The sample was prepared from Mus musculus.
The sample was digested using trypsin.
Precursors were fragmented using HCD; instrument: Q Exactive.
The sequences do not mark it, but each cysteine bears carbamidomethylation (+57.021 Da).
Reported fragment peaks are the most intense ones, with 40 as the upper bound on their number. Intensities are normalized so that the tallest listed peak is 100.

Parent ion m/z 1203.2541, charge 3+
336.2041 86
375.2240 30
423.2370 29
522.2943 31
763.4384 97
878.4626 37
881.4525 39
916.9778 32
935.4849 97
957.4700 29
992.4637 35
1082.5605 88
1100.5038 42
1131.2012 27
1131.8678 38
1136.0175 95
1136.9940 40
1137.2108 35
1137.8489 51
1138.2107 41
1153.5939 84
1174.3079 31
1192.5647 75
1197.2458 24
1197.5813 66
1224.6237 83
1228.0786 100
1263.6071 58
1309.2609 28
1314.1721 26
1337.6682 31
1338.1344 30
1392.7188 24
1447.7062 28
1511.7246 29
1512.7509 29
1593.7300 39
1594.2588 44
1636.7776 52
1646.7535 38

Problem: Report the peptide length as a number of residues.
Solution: Residue count: 32.

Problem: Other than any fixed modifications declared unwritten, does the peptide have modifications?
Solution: Yes, this peptide carries deamidation on N25.

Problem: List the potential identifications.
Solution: VVHSYEELEENYTRAYSEALAAFGN(deam)GALFVEK, highly likely, 90%

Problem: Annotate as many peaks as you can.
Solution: 375.2240 y3; 522.2943 y4; 763.4384 y7; 878.4626 y8; 935.4849 y9; 1082.5605 y10; 1153.5939 y11; 1224.6237 y12; 1511.7246 y27^2+; 1636.7776 y29^2+; 1137.2108 y30^3+; 336.2041 b3; 423.2370 b4; 957.4700 b8; 1593.7300 b13; 992.4637 b16^2+; 1100.5038 b18^2+; 1136.0175 b19^2+; 1192.5647 b20^2+; 1228.0786 b21^2+; 1263.6071 b22^2+; 1197.2458 precursor-18^3+; 1197.5813 precursor-17^3+